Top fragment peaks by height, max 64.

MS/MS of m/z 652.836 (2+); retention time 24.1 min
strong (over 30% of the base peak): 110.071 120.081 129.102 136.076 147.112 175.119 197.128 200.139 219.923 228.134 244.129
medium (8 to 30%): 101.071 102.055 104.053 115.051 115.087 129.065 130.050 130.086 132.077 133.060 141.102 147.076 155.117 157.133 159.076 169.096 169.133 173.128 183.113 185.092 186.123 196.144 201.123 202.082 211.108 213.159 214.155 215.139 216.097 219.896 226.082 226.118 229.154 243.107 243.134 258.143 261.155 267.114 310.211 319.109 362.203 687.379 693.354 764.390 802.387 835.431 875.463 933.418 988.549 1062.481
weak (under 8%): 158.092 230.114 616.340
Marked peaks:
147.112 → y1 +K
261.155 → y2 +N
362.203 → y3 +T
693.354 → y6 +SMI
764.390 → y7 +A
835.431 → y8 +A
228.134 → b2 +NL
129.102 → y1-H2O
130.086 → y1-NH3
244.129 → y2-NH3
211.108 → b2-NH3
200.139 → a2
230.114 → internal AAS
101.071 → Q immonium
104.053 → M immonium
First choice: NLNQAASMITNK - 99%
Elemental formula: C53H93N17O19S; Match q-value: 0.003; Protein: Protein transport protein Sec24B, putative (PF3D7_0405100, C0H489); Location: 575-586; Organism: Plasmodium falciparum; Observed mass: 1303.657 Da; Residues whose order the peaks leave open: N1-L2, N3-Q4, S7-I9

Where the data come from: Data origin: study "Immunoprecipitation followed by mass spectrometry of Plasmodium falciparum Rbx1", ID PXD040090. Biological source: Plasmodium falciparum 3D7. Sample conditions: genotype: episomal PfRbx1-myc expression; treatment: Myc-Trap immunoprecipitation; extract: anti-Myc immunoprecipitate eluate. The protease used was trypsin. Mass spectrometer: Q Exactive HF. Fragmentation method: HCD.